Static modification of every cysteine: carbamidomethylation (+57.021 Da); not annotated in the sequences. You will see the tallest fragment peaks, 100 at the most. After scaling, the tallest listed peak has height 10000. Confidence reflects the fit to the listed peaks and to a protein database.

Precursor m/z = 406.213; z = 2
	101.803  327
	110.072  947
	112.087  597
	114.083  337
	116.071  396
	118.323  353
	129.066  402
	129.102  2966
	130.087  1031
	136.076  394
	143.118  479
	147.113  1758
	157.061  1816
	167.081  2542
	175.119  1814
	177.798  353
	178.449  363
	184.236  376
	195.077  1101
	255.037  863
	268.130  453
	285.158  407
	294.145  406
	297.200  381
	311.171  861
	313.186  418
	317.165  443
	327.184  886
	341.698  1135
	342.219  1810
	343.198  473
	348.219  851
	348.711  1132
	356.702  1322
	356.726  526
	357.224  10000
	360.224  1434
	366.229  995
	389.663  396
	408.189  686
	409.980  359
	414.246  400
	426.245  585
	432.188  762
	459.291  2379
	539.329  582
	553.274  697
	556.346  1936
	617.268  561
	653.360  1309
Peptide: none found
Precursor neutral mass: 810.411 Da

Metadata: Organism: Homo sapiens. The sample: material: cultured cells (cell line). Data acquired on Q Exactive HF.